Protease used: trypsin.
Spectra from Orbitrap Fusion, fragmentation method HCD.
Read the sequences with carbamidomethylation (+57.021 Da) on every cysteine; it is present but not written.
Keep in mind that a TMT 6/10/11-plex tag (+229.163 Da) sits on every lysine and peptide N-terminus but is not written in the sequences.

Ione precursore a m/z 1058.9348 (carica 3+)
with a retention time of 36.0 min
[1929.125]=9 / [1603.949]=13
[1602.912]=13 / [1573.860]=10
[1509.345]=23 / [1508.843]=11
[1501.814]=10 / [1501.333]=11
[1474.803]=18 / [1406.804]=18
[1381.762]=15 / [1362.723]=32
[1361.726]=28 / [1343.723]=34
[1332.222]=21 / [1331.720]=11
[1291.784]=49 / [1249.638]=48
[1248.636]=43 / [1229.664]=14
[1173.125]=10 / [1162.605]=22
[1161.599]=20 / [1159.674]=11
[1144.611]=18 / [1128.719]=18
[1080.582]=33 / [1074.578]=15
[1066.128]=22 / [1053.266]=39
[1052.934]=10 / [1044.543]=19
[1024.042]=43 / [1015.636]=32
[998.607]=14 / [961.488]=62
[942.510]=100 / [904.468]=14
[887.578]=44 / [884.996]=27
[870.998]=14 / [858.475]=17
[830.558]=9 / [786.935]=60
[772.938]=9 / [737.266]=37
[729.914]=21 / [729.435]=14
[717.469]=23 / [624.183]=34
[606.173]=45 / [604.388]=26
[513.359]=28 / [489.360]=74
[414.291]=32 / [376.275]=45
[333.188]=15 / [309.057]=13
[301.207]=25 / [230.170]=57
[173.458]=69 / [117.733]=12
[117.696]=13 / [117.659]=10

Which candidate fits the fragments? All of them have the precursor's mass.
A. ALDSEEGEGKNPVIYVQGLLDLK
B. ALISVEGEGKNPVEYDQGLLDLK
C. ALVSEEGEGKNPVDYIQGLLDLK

C: ALVSEEGEGKNPVDYIQGLLDLK. Totals of matched b and y ions: 15 for A, 14 for B and 28 for C.

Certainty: very high, 99%
Explained peaks:
ion	m/z
y1	376.275
y2	489.360
y3	604.388
y4	717.469
y5	830.558
y6	887.578
y7	1015.636
y8	1128.719
y9	1291.784
y10	1406.804
y15^2	1066.128
y20^2	1331.720
b1	301.207
b2	414.291
b3	513.359
b5	729.435
b6	858.475
b8	1044.543
b10^2	729.914
b11^2	786.935
b13^2	884.996
b14^2	942.510
b15^2	1024.042
b16^2	1080.582
b17^2	1144.611
b18^2	1173.125
b19^2	1229.664
b21^2	1343.723
y7-NH3	998.607
prec-H2O^3	1052.934
prec-NH3^3	1053.266
cleaved tag	230.170
y20^2 isotope	1332.222